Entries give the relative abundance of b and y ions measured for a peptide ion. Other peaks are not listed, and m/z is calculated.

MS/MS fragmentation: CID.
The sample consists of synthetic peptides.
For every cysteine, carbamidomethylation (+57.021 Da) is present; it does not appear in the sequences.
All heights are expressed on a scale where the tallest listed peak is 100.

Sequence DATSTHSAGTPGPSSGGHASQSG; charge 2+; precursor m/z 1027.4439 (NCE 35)
```
• {378.162, 1%} [y4]
• {586.258, 2%} [y6]
• {613.258, 9%} [b6]
• {643.279, 2%} [y7]
• {677.803, 2%} [y16++]
• {700.290, 17%} [b7]
• {734.819, 4%} [b17++]
• {771.327, 9%} [b8]
• {787.333, 9%} [y9]
• {789.848, 4%} [y18++]
• {803.348, 5%} [b18++]
• {828.348, 10%} [b9]
• {838.867, 12%} [b19++]
• {840.372, 2%} [y19++]
• {874.365, 2%} [y10]
• {882.383, 6%} [b20++]
• {883.888, 2%} [y20++]
• {929.396, 45%} [b10]
• {934.412, 8%} [y21++]
• {946.412, 14%} [b21++]
• {969.930, 13%} [y22++]
• {971.418, 11%} [y11]
• {989.928, 14%} [b22++]
• {1083.470, 3%} [b12]
• {1125.492, 100%} [y13]
• {1226.540, 10%} [y14]
• {1267.555, 4%} [b14]
• {1283.561, 18%} [y15]
• {1354.587, 12%} [b15]
• {1441.630, 15%} [y17]
• {1468.630, 3%} [b17]
• {1578.689, 2%} [y18]
• {1605.689, 3%} [b18]
• {1676.726, 2%} [b19]
```

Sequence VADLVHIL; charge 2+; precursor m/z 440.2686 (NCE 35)
```
• {171.113, 29%} [b2]
• {245.186, 4%} [y2]
• {286.140, 16%} [b3]
• {318.179, 3%} [b6++]
• {355.216, 3%} [y6++]
• {374.721, 10%} [b7++]
• {382.245, 18%} [y3]
• {399.224, 18%} [b4]
• {481.313, 25%} [y4]
• {498.292, 8%} [b5]
• {594.397, 15%} [y5]
• {635.351, 6%} [b6]
• {709.424, 100%} [y6]
• {748.435, 7%} [b7]
• {780.461, 12%} [y7]
```

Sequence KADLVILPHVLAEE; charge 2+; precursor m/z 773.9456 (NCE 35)
```
• {277.103, 2%} [y2]
• {315.166, 5%} [b3]
• {348.140, 3%} [y3]
• {428.250, 6%} [b4]
• {461.224, 7%} [y4]
• {494.303, 41%} [b9++]
• {527.319, 20%} [b5]
• {543.837, 50%} [b10++]
• {560.293, 10%} [y5]
• {600.379, 52%} [b11++]
• {635.898, 45%} [b12++]
• {640.403, 45%} [b6]
• {674.380, 3%} [y12++]
• {697.352, 13%} [y6]
• {700.419, 100%} [b13++]
• {709.898, 5%} [y13++]
• {753.487, 79%} [b7]
• {794.404, 78%} [y7]
• {850.540, 4%} [b8]
• {907.488, 53%} [y8]
• {987.599, 19%} [b9]
• {1020.572, 39%} [y9]
• {1086.667, 33%} [b10]
• {1119.641, 16%} [y10]
• {1199.751, 10%} [b11]
• {1232.725, 8%} [y11]
• {1270.788, 6%} [b12]
• {1347.752, 6%} [y12]
• {1418.789, 6%} [y13]
```